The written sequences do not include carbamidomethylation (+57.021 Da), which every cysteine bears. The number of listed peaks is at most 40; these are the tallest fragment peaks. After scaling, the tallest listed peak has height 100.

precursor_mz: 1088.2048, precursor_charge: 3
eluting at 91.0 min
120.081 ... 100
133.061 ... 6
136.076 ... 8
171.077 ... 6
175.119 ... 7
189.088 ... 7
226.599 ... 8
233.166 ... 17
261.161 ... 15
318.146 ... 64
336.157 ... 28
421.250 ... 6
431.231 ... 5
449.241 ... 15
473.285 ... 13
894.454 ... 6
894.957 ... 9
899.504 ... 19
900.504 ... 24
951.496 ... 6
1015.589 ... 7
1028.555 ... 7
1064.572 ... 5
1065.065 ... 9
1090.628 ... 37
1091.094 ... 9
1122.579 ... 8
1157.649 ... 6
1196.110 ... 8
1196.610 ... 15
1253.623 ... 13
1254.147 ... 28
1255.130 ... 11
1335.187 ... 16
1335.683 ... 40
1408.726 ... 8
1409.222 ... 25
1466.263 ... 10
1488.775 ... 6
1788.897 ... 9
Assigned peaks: 175.119 y1, 473.285 y4, 899.504 y8, 189.088 b2, 336.157 b3, 449.241 b4, 171.077 b2-H2O, 318.146 b3-H2O, 431.231 b4-H2O, 421.250 a4, 233.166 internal FL-CO, 261.161 internal FL, 120.081 imm(F), 136.076 imm(Y)
Suggested sequence: STFLFYDFDNLISAAASEDKQPLTDLANR, tentative, 60%; else anything else, tentative, 40%
Measured neutral mass: 3261.593 Da

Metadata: In terms of species, the sample is from Arabidopsis thaliana. Sample details: strain: Col-0; genotype: wild type; treatment: 15N metabolic labelling. The proteins had been digested by trypsin. Fragmentation by HCD; spectra measured on Orbitrap Exploris 240.